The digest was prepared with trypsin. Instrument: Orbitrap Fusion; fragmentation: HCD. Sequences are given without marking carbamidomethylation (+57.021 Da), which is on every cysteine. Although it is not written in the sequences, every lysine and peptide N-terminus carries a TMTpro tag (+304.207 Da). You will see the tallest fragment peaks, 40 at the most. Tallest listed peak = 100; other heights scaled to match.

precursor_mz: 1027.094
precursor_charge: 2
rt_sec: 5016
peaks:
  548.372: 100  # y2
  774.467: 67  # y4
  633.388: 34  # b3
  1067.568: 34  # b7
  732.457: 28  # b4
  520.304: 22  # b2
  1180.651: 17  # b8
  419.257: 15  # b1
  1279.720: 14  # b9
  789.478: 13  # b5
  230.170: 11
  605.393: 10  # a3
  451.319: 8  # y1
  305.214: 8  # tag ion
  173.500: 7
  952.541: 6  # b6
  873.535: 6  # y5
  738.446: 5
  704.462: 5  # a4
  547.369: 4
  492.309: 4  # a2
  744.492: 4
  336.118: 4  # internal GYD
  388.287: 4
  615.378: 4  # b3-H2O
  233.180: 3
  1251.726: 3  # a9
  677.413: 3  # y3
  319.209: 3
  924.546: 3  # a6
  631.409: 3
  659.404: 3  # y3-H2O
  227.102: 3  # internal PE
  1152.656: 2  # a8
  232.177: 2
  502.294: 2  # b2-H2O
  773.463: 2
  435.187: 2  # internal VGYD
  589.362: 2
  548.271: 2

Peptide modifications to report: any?
No, there is none to report.

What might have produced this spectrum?
NTLVGYDLVPEPK
Probability correct: 99%
Other contenders: n/a

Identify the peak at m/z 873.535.
Peak m/z 873.535 -> y5: the last 5 residues (VPEPK), charge 1+.